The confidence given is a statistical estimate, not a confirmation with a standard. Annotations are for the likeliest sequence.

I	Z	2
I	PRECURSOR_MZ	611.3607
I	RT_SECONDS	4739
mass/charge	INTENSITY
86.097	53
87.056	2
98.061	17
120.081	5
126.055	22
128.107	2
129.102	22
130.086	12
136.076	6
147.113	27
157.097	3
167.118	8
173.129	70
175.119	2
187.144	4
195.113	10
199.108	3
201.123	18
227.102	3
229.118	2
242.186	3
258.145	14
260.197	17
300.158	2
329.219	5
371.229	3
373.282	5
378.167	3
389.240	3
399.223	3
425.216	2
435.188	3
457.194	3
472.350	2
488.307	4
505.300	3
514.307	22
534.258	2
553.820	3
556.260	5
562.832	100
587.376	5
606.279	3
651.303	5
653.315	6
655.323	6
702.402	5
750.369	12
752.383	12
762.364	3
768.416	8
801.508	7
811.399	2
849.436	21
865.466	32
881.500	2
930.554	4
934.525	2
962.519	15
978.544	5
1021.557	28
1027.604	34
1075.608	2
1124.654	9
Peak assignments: 147.113 (y1), 260.197 (y2), 373.282 (y3), 472.350 (y4), 801.508 (y7), 930.554 (y8), 1027.604 (y9), 514.307 (y9^2+), 1124.654 (y10), 562.832 (y10^2+), 195.113 (b2), 651.303 (b6), 750.369 (b7), 849.436 (b8), 962.519 (b9), 1075.608 (b10), 129.102 (y1-H2O), 130.086 (y1-NH3), 242.186 (y2-H2O), 505.300 (y9-H2O^2+), 167.118 (a2), 934.525 (a9), 199.108 (internal-PE-CO), 201.123 (internal-EV-CO), 227.102 (internal-PE), 229.118 (internal-EV), 457.194 (internal-PETE), 556.260 (internal-PETEV), 653.315 (internal-PPETEV), 86.097 (Imm-L/I)
What it could be: {"PPPETEVVLIK": 0.99}
Elemental formula: C57H96N12O17 | Calculated monoisotopic mass: 1220.7016 Da | Matched intensity: 60% | Bonds covered: 9 of 10 | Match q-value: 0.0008 | Organism: Homo sapiens | Neutral mass: 1220.707 Da | Peptide ends: one end was not made by the enzyme | Order not fixed by the main ion series: T5-E6

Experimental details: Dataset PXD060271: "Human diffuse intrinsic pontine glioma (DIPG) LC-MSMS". Origin (species): Homo sapiens. The study examines how H3.3K27M oncohistones drive CREB5/ID1 expression to sustain stem-like states in diffuse intrinsic pontine glioma (DIPG) cells, and how CREB5 works with the chromatin remodeler BRG1. This dataset is an anti-Flag immunoprecipitation mass spectrometry experiment in DIPG cells, comparing a Flag-tagged bait with an empty vector control. Experimental condition: material: cells; extract: anti-Flag immunoprecipitation. The protease used was trypsin. Measured on Q Exactive HF (HCD).